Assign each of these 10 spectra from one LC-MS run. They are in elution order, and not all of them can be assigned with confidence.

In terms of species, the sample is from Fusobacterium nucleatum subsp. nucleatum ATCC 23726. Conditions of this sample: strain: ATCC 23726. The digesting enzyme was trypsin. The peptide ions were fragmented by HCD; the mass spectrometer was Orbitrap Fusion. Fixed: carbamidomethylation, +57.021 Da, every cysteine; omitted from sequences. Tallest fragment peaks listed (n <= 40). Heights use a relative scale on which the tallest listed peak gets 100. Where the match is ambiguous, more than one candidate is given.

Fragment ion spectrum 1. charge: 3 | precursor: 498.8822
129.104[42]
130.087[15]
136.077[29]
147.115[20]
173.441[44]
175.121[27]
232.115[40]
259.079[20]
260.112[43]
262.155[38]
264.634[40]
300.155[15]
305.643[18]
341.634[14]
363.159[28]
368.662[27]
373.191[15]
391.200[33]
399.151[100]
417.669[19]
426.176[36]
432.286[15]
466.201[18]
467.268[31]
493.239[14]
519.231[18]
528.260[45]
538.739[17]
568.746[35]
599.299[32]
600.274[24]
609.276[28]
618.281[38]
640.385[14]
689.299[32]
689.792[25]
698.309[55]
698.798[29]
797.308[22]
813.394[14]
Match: VCVVADDVAHESR plus a calcium ion in place of two protons (+37.947 Da), site not determined
Probability: 0.90
Fragment matches:
129.104[42] (?)
130.087[15] (?)
136.077[29] (?)
147.115[20] (?)
173.441[44] (?)
175.121[27] (y1)
232.115[40] (a2)
259.079[20] (?)
260.112[43] (b2)
262.155[38] (y2)
264.634[40] (y4^2)
300.155[15] (y5^2)
305.643[18] (?)
341.634[14] (?)
363.159[28] (?)
368.662[27] (?)
373.191[15] (y3-H2O)
391.200[33] (y3)
399.151[100] (?)
417.669[19] (?)
426.176[36] (?)
432.286[15] (?)
466.201[18] (?)
467.268[31] (?)
493.239[14] (?)
519.231[18] (?)
528.260[45] (y4)
538.739[17] (?)
568.746[35] (y10^2)
599.299[32] (y5)
600.274[24] (?)
609.276[28] (y11-H2O^2)
618.281[38] (y11^2)
640.385[14] (?)
689.299[32] (y12-H2O^2)
689.792[25] (?)
698.309[55] (?)
698.798[29] (?)
797.308[22] (?)
813.394[14] (y7)

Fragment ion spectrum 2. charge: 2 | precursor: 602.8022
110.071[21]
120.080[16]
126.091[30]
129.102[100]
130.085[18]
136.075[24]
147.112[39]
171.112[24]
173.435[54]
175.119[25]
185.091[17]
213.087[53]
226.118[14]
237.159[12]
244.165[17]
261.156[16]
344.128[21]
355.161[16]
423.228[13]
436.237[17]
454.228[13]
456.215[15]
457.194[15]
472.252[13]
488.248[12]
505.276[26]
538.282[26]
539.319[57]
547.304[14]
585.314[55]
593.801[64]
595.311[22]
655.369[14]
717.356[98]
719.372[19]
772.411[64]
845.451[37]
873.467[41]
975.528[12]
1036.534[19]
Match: no confident match

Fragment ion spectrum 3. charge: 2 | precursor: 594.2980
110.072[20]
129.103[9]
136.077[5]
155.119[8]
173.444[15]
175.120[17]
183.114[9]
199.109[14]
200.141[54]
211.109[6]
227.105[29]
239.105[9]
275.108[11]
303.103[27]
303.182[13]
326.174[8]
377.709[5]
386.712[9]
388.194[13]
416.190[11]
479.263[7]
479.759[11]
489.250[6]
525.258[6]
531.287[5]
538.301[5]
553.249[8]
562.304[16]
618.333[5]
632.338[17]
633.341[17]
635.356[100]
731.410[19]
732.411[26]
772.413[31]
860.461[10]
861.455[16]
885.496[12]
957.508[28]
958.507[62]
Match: [+42.0106]-MELHPYTVR
Probability: 0.85
Precursor error: +0.8 ppm
Backbone bonds with an ion: 5 of 8
Order taken from the database: M1-E2, Y6-V8
Fragment matches:
110.072[20] (imm. H)
129.103[9] (?)
136.077[5] (imm. Y)
155.119[8] (?)
173.444[15] (?)
175.120[17] (y1)
183.114[9] (?)
199.109[14] (?)
200.141[54] (?)
211.109[6] (?)
227.105[29] (?)
239.105[9] (?)
275.108[11] (a2)
303.103[27] (b2)
303.182[13] (?)
326.174[8] (?)
377.709[5] (y6-H2O^2)
386.712[9] (y6^2)
388.194[13] (a3)
416.190[11] (b3)
479.263[7] (?)
479.759[11] (?)
489.250[6] (?)
525.258[6] (?)
531.287[5] (?)
538.301[5] (y4)
553.249[8] (b4)
562.304[16] (?)
618.333[5] (y5-NH3)
632.338[17] (?)
633.341[17] (?)
635.356[100] (y5)
731.410[19] (?)
732.411[26] (?)
772.413[31] (y6)
860.461[10] (?)
861.455[16] (?)
885.496[12] (y7)
957.508[28] (?)
958.507[62] (?)

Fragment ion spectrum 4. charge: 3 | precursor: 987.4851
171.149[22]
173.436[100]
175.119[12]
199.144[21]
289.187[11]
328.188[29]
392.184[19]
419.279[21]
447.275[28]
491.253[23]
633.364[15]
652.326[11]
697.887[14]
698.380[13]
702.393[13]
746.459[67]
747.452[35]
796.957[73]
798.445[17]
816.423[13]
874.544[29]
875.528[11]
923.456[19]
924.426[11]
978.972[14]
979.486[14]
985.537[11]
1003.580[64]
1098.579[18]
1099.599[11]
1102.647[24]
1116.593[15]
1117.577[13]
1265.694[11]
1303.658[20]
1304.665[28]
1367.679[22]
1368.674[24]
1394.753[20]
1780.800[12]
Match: no reliable match

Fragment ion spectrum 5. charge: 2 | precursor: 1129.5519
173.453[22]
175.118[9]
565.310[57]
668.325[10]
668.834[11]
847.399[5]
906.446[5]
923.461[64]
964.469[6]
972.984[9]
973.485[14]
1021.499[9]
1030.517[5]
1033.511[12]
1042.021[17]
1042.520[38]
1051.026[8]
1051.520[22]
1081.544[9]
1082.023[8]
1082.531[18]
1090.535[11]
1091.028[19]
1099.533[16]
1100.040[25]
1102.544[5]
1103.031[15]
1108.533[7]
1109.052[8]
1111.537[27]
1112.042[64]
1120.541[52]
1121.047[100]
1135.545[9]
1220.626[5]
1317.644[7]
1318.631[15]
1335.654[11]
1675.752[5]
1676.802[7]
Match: unidentified

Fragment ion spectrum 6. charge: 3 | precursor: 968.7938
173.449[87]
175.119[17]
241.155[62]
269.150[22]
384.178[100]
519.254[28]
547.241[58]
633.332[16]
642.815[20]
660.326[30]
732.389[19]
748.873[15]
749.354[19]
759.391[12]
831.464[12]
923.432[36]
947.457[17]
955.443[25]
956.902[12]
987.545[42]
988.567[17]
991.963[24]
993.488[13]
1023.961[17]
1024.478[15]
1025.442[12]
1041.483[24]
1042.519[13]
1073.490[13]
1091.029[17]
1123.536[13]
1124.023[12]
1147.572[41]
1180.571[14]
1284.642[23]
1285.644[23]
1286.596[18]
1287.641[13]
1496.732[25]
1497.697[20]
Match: [+26.0157]-ELDYLVVHHM[+15.9949]EPDHCGSIEELALR
Probability: 0.85
Precursor error: +0.5 ppm
Backbone bonds with an ion: 12 of 23
Order taken from the database: E1-L2, H9-E11, P12-D13, G16-L23
Fragment matches:
173.449[87] (?)
175.119[17] (y1)
241.155[62] (a2)
269.150[22] (b2)
384.178[100] (b3)
519.254[28] (?)
547.241[58] (b4)
633.332[16] (?)
642.815[20] (y11^2)
660.326[30] (b5)
732.389[19] (?)
748.873[15] (y13^2)
749.354[19] (?)
759.391[12] (b6)
831.464[12] (?)
923.432[36] (y16-CH4SO^2)
947.457[17] (precursor-CH4SO^3)
955.443[25] (y16^2)
956.902[12] (?)
987.545[42] (y9)
988.567[17] (?)
991.963[24] (y17-CH4SO^2)
993.488[13] (?)
1023.961[17] (y17^2)
1024.478[15] (?)
1025.442[12] (?)
1041.483[24] (?)
1042.519[13] (?)
1073.490[13] (y18^2)
1091.029[17] (?)
1123.536[13] (?)
1124.023[12] (?)
1147.572[41] (y10)
1180.571[14] (?)
1284.642[23] (y11)
1285.644[23] (y11 13C)
1286.596[18] (?)
1287.641[13] (?)
1496.732[25] (y13)
1497.697[20] (?)

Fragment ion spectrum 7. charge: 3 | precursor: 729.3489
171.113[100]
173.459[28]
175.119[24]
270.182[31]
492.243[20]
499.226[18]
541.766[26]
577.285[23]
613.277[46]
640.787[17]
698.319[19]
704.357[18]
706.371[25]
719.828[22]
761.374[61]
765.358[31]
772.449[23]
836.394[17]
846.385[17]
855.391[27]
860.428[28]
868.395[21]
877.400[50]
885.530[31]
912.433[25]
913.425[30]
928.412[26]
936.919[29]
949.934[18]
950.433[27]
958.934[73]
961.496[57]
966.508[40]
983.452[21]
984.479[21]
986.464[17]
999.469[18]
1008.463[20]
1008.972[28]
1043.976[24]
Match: VAVYSEVPNIDTVGACIGQR + a potassium ion in place of a proton (+37.956 Da) (site open)
Probability: 0.40
Fragment matches:
171.113[100] (b2)
173.459[28] (?)
175.119[24] (y1)
270.182[31] (b3)
492.243[20] (?)
499.226[18] (?)
541.766[26] (?)
577.285[23] (?)
613.277[46] (?)
640.787[17] (?)
698.319[19] (?)
704.357[18] (y6)
706.371[25] (?)
719.828[22] (?)
761.374[61] (y7)
765.358[31] (?)
772.449[23] (?)
836.394[17] (?)
846.385[17] (?)
855.391[27] (?)
860.428[28] (y8)
868.395[21] (y16-H2O^2)
877.400[50] (y16^2)
885.530[31] (?)
912.433[25] (?)
913.425[30] (?)
928.412[26] (?)
936.919[29] (?)
949.934[18] (y17-H2O^2)
950.433[27] (y17-NH3^2)
958.934[73] (y17^2)
961.496[57] (y9)
966.508[40] (?)
983.452[21] (?)
984.479[21] (?)
986.464[17] (?)
999.469[18] (y18-H2O^2)
1008.463[20] (y18^2)
1008.972[28] (y18^2 13C)
1043.976[24] (y19^2)

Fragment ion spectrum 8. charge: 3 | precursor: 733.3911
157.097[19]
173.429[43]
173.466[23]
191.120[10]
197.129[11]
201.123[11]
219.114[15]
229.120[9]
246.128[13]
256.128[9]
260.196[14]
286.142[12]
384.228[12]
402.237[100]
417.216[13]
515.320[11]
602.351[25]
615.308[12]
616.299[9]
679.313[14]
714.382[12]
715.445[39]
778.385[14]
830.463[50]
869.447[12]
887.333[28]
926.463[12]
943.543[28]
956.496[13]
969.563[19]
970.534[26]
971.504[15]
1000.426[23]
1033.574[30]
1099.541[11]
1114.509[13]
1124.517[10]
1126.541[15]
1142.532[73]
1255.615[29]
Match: no confident match

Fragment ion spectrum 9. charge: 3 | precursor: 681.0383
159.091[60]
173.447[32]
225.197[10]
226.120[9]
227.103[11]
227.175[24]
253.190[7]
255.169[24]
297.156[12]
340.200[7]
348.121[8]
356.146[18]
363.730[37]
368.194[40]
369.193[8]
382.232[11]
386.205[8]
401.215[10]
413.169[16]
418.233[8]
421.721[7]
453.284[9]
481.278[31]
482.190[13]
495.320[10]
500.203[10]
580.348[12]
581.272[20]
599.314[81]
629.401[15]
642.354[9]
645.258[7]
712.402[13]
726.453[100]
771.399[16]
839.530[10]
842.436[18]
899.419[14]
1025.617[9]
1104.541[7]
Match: [+42.0106]-LVYPEEGSVWLPGAAAIVK
Probability: 0.40
Fragment matches:
159.091[60] (imm. W)
173.447[32] (?)
225.197[10] (?)
226.120[9] (internal PGA)
227.103[11] (?)
227.175[24] (a2)
253.190[7] (?)
255.169[24] (b2)
297.156[12] (internal PGAA)
340.200[7] (?)
348.121[8] (?)
356.146[18] (internal PEE)
363.730[37] (y8^2)
368.194[40] (internal PGAAA)
369.193[8] (?)
382.232[11] (?)
386.205[8] (?)
401.215[10] (?)
413.169[16] (internal PEEG)
418.233[8] (b3)
421.721[7] (?)
453.284[9] (?)
481.278[31] (internal PGAAAI)
482.190[13] (?)
495.320[10] (?)
500.203[10] (internal PEEGS)
580.348[12] (?)
581.272[20] (?)
599.314[81] (?)
629.401[15] (y7)
642.354[9] (?)
645.258[7] (?)
712.402[13] (?)
726.453[100] (y8)
771.399[16] (?)
839.530[10] (y9)
842.436[18] (?)
899.419[14] (b8-H2O)
1025.617[9] (y10)
1104.541[7] (?)

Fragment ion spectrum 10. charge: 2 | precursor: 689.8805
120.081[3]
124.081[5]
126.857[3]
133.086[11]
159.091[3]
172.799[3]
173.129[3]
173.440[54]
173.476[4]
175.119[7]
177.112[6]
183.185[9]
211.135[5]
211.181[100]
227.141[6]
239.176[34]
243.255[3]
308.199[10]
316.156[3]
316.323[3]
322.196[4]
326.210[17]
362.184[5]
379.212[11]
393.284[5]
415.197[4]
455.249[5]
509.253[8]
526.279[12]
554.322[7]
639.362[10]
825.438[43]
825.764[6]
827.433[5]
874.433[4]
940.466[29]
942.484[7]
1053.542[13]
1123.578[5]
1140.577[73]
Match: [+26.0157]-VLSLDWLFGFR
Probability: 0.85
Precursor error: +1.4 ppm
Backbone bonds with an ion: 8 of 10
Order taken from the database: V1-L2, G9-F10
Fragment matches:
120.081[3] (imm. F)
124.081[5] (?)
126.857[3] (?)
133.086[11] (?)
159.091[3] (imm. W)
172.799[3] (?)
173.129[3] (?)
173.440[54] (?)
173.476[4] (?)
175.119[7] (y1)
177.112[6] (?)
183.185[9] (?)
211.135[5] (?)
211.181[100] (a2)
227.141[6] (?)
239.176[34] (b2)
243.255[3] (?)
308.199[10] (b3-H2O)
316.156[3] (?)
316.323[3] (?)
322.196[4] (?)
326.210[17] (b3)
362.184[5] (y3-NH3)
379.212[11] (y3)
393.284[5] (?)
415.197[4] (internal LDW)
455.249[5] (?)
509.253[8] (y4-NH3)
526.279[12] (y4)
554.322[7] (b5)
639.362[10] (y5)
825.438[43] (y6)
825.764[6] (?)
827.433[5] (?)
874.433[4] (?)
940.466[29] (y7)
942.484[7] (?)
1053.542[13] (y8)
1123.578[5] (y9-NH3)
1140.577[73] (y9)